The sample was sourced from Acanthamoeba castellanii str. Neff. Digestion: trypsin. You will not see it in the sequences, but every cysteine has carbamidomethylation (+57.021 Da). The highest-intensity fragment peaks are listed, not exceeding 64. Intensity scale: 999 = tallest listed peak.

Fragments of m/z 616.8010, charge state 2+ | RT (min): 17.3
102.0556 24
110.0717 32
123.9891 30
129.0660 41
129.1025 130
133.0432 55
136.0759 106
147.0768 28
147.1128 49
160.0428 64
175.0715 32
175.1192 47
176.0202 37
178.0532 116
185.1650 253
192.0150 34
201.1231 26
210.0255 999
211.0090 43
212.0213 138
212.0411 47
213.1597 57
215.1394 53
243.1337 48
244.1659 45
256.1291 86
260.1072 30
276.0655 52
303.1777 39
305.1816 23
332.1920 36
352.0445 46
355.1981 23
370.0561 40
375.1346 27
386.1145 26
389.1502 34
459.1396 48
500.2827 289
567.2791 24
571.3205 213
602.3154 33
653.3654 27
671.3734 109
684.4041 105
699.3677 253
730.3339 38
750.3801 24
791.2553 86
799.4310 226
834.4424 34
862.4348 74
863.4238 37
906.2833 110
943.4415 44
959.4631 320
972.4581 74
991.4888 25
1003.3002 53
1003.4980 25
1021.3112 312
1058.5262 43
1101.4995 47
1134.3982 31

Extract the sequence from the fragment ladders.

Precursor m/z 616.8010, charge 2+, neutral mass 1231.587 Da.

y ladder from the C-terminus, baseline water + proton = 19.018:
y1 147.1128: +128.0950 = K
y3 332.1920: +185.0792 = a gap consistent with A + N, or G + Q
y5 500.2827: +168.0907 = a gap consistent with A + P
y6 571.3205: +71.0378 = A
y7 684.4041: +113.0836 = L/I
y8 799.4310: +115.0269 = D
y9 959.4631: +160.0321 = C(+57.02)
y10 1058.5262: +99.0631 = V
How far from the last y ion to MH+? 174.07 = possibly S + S

From these steps alone: <174.07>VCDLA<168.0907><185.0792>K. I and L are not distinguished.

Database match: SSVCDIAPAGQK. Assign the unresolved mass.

Gap 174.07 -> SS (174.064)
Gap 168.0907 -> PA (168.090)
Gap 185.0792 -> GQ (185.080)
The peptide's calculated mass is 1231.587 Da.

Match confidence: secure, 99%
Assigned peaks:
  129.1025 y1-18
  133.0432 imm(C(cam))
  147.0768 a2
  147.1128 y1
  175.0715 b2
  256.1291 b3-18
  332.1920 y3
  375.1346 internal-VCD
  389.1502 internal-CDI
  500.2827 y5
  571.3205 y6
  684.4041 y7
  799.4310 y8
  959.4631 y9
  1058.5262 y10